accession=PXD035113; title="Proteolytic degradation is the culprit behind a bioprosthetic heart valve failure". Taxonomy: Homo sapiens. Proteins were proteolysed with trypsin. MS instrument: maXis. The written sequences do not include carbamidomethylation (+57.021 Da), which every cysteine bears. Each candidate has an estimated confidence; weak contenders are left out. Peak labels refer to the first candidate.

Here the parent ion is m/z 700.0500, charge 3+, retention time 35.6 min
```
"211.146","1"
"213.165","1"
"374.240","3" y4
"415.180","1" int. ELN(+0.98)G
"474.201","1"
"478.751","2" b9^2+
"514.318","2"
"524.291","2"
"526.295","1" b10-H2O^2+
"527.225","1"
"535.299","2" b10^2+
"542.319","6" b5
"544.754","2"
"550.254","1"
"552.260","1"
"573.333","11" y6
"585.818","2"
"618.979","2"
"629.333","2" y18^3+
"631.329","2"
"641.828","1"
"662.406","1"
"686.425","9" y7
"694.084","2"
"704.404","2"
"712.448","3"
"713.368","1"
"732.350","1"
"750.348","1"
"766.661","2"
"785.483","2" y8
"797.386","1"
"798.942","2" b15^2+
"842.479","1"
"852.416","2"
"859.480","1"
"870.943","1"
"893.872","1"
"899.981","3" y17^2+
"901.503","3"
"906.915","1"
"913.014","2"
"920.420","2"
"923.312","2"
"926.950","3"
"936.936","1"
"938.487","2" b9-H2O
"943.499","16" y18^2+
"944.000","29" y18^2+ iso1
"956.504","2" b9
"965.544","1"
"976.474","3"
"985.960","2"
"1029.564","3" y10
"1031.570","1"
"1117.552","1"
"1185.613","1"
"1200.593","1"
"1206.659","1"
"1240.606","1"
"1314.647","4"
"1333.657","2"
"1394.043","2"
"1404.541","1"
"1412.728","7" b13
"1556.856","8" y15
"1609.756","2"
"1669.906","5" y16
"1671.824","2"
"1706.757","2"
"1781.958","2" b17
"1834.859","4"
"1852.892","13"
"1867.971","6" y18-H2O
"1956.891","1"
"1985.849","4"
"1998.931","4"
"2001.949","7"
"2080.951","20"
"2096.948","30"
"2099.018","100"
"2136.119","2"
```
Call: VISELN(+0.98)GKNIEDVIAQGIGK
Match probability: 65%
Competing matches: VISELNGKN(+0.98)IEDVIAQGIGK [35%]
The peaks do not settle the modification site.
Species: Homo sapiens